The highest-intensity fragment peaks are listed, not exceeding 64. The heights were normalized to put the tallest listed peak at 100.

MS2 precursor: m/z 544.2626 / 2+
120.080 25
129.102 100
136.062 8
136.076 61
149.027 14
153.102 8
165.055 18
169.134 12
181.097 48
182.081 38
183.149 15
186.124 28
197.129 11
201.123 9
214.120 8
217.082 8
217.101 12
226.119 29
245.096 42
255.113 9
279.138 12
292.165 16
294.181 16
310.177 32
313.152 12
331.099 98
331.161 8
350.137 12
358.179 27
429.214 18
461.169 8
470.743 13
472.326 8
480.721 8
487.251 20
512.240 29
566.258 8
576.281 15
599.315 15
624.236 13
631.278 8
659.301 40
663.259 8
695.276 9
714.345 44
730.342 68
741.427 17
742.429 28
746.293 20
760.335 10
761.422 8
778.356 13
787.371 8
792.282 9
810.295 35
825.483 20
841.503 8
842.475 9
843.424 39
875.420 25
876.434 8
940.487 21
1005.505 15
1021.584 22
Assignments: 182.081 -> y1 +Y; 310.177 -> y2 +K; 512.240 -> y4 +SD; 659.301 -> y5 +F; 730.342 -> y6 +A; 843.424 -> y7 +L; 940.487 -> y8 +P; 470.743 -> y8++; 245.096 -> b2 +M[+15.9949]P; 358.179 -> b3 +L; 429.214 -> b4 +A; 576.281 -> b5 +F; 778.356 -> b7 +SD; 292.165 -> y2-H2O; 181.097 -> b2-CH4SO; 294.181 -> b3-CH4SO; 714.345 -> b7-CH4SO; 760.335 -> b7-H2O; 217.101 -> a2; 313.152 -> internal SDK-H2O; 331.161 -> internal SDK; 350.137 -> internal FSD; 120.080 -> imm F; 136.076 -> imm Y
Suggested sequence: M[+15.9949]PLAFSDKY - very high
PTMs: oxidation on M1; Molecular formula: C50H74N10O15S; Intensity explained: 48%; Cleavages seen: 7 of 8; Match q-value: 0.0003; Protein: Dynactin subunit 4 (DCTN4, Q9UJW0); Protein's organism: Homo sapiens

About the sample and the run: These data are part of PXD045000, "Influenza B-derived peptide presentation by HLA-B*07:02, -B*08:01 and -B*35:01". This one is from Homo sapiens. The sample: strain: C1R.B*35:01; material: B-lymphoblastoid cells; genotype: transfected with HLA-B*35:01; treatment: uninfected; extract: HLA class I peptides immunopurified with W6/32 antibody; fraction: pool 1. No protease digestion was performed before the peptides were measured. Instrument of acquisition: Q Exactive.